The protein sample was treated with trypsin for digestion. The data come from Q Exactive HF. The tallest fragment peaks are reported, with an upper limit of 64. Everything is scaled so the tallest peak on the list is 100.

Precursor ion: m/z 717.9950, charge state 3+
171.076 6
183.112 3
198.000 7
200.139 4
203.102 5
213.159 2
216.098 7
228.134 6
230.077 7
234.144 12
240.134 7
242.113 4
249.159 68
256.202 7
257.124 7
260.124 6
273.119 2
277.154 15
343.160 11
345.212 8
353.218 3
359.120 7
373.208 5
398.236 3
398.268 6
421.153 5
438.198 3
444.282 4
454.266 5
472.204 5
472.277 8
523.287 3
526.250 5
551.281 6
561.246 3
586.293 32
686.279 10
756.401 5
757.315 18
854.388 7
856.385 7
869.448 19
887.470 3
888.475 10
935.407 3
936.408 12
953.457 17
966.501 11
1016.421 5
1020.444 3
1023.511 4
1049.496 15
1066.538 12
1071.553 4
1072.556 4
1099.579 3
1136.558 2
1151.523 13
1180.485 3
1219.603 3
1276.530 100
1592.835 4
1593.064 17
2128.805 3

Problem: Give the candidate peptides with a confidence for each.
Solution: YILNDEKPYC(cam)VAC(cam)YESK, probability 99%

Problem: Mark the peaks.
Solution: 1276.530: y10 | 249.159: a2 | 757.315: y6 | 277.154: b2 | 234.144: y2 | 343.160: internal LND | 686.279: y5 | 359.120: internal NDE | 856.385: y7 | 526.250: y4 | 421.153: internal PYC(cam) | 472.204: internal LNDE | 1016.421: y8 | 1136.558: b9